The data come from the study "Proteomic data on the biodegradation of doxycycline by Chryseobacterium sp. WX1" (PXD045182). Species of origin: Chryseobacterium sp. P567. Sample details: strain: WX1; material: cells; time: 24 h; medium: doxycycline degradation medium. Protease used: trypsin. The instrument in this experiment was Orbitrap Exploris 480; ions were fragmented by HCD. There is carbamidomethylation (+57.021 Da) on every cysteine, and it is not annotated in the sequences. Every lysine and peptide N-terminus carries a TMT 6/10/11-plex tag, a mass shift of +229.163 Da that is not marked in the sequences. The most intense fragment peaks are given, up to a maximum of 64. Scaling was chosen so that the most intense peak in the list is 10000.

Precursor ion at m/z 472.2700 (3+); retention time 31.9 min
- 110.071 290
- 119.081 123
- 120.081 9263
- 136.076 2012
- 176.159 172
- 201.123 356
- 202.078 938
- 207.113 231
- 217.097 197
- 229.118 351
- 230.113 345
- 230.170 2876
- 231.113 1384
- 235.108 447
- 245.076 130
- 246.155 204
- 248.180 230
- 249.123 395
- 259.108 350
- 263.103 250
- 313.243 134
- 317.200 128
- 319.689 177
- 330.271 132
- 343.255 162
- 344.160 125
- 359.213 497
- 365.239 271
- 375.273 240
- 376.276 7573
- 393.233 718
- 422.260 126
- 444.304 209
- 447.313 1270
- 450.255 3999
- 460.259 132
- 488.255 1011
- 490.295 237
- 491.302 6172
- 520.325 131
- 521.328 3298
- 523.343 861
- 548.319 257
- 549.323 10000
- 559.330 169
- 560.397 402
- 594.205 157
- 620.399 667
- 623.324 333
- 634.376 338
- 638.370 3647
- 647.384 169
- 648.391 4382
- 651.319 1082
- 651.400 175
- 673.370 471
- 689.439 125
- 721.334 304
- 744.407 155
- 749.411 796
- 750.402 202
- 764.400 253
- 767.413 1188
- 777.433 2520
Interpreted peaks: 376.276 y1; 491.302 y2; 246.155 y2^2; 638.370 y3; 319.689 y3^2; 767.413 y4; 393.233 b1; 450.255 b2; 549.323 b3; 648.391 b4; 777.433 b5; 365.239 a1; 422.260 a2; 521.328 a3; 620.399 a4; 201.123 internal VE-CO; 229.118 internal VE; 235.108 internal FD-CO; 263.103 internal FD; 120.081 imm(F); 136.076 imm(Y); 230.170 whole tag
Best match: YGVVEFDK
How sure: high, 99%
Lower-ranked matches: none close
Modifications: only the fixed ones; Calculated monoisotopic mass: 1413.7910 Da; Protein: Glucose-1-phosphate thymidylyltransferase (rfbA, A0A411DR41); Residues: 142-149; Observed mass: 1413.788 Da; Order not shown by the fragments: none